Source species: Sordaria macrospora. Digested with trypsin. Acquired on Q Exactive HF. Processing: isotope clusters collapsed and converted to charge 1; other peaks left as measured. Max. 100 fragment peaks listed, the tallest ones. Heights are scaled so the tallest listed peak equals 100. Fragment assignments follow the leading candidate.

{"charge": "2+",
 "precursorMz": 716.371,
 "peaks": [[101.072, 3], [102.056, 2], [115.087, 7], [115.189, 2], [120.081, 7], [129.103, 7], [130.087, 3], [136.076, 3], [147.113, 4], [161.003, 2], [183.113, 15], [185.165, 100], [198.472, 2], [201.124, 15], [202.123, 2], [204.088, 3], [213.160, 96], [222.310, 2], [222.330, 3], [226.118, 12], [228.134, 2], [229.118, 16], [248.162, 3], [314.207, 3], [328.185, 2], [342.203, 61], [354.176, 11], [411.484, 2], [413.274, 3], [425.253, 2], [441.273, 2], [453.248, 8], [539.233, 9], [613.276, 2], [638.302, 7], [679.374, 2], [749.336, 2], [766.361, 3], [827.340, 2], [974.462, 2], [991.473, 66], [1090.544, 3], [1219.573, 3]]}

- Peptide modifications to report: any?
  Yes. Mods: carbamidomethylation on C9.

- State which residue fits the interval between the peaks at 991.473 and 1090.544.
  Observed difference: 99.071. Matching residue: valine (V). Residue mass: 99.068.

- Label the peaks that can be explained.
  [(147.113, "y1"), (248.162, "y2"), (539.233, "y4"), (638.302, "y5"), (766.361, "y6"), (991.473, "y8"), (1090.544, "y9"), (213.160, "b2"), (342.203, "b3"), (441.273, "b4"), (129.103, "y1-H2O"), (130.087, "y1-NH3"), (749.336, "y6-NH3"), (185.165, "a2"), (314.207, "a3"), (413.274, "a4"), (201.124, "int. VE-CO"), (226.118, "int. PQ"), (228.134, "int. QV"), (229.118, "int. VE"), (328.185, "int. VEV"), (354.176, "int. PQQ"), (453.248, "int. VPQQ"), (613.276, "int. PQQVC[Carbamidomethyl]"), (101.072, "Q immonium"), (102.056, "E immonium")]

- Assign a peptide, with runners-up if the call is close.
  #1 IVEVPQQVC[Carbamidomethyl]MTK (confidence 99%)